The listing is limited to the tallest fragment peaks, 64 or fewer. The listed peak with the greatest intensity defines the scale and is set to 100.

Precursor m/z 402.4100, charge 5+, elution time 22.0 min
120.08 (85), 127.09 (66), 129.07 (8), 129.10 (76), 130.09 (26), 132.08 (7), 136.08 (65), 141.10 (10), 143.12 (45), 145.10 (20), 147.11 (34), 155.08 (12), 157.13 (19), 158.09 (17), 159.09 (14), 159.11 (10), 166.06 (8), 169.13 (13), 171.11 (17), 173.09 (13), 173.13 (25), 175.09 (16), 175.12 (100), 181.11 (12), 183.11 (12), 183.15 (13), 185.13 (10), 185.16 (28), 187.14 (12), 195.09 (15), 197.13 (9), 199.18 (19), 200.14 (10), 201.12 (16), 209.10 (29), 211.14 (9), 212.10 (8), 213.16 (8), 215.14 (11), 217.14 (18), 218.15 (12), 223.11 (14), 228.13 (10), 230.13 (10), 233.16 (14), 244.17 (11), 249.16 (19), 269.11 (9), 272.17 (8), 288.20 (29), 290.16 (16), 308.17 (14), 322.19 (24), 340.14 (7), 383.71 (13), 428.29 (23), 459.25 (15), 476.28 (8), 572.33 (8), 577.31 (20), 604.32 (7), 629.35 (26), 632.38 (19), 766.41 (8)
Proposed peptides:
- AMHAVLDRNPHHGIHFR | fairly confident, 90%
Formula: C88H134N32O21S; Theoretical neutral mass: 2007.0122 Da; Error: +0.7 ppm; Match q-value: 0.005; Precursor neutral mass: 2007.014 Da; Stretches of unproven order: A1-H3, A4-H11
Interpreted peaks:
| m/z | ion |
|---|---|
| 175.12 | y1+ +R |
| 322.19 | y2+ +F |
| 459.25 | y3+ +H |
| 230.13 | y3++ |
| 572.33 | y4+ +I |
| 629.35 | y5+ +G |
| 766.41 | y6+ +H |
| 383.71 | y6++ |
| 340.14 | b3+ +AMH |
| 158.09 | y1-NH3+ |
| 175.09 | a2+ |
| 308.17 | int. HAV |
| 120.08 | immonium F |

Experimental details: Long-term metaproteomics, resolved with metagenomes, was combined with ex situ kinetic tests to study the ecophysiology of a nitrous oxide (N2O)-emitting wastewater treatment plant community across seasons. The aim was to find the environmental and operational triggers of nitrification imbalance that lead to N2O emissions. Runs are activated sludge biomass samples collected over time. Sample details: organism: wastewater treatment plant microbial community; extract: total protein, tryptic peptides. Digestion protease: trypsin. Instrument: Q Exactive Plus, HCD.